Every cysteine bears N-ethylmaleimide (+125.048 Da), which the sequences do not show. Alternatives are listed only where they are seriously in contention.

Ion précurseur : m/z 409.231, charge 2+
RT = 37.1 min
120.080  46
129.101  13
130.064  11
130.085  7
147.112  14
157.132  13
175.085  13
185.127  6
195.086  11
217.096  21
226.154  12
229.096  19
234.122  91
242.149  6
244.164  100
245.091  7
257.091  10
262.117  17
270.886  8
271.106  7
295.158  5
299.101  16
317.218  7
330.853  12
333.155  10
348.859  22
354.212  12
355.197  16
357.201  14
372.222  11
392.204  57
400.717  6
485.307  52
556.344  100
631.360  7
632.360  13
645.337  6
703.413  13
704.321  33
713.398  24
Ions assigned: immonium F at 120.080 | y1-H2O at 129.101 | y1-NH3 at 130.085 | y1 at 147.112 | int. AL-CO at 157.132 | int. AL at 185.127 | y2-H2O at 226.154 | a2 at 234.122 | int. LQ at 242.149 | y2 at 244.164 | b2-NH3 at 245.091 | b2 at 262.117 | b3 at 333.155 | y3-H2O at 354.212 | y3-NH3 at 355.197 | y3 at 372.222 | precursor-NH3^2 at 400.717 | y4 at 485.307 | y5 at 556.344 | y6 at 703.413
Candidate peptides:
1. NFALQPK: very high
Mods: none
Elemental formula: C38H60N10O10
Calculated mass: 816.4494 Da
Intensity explained: 64%
Cleavages seen: 6 of 6
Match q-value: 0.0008
Order taken from the database: none

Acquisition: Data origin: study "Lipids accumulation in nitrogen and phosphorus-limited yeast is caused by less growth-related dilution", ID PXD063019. The study's record names Yarrowia lipolytica and Rhodotorula toruloides. Experimental condition: strain: IFO0880; material: cells; method: label-free data-dependent acquisition, Orbitrap Fusion Lumos. Protease: trypsin. Fragmentation was done with HCD.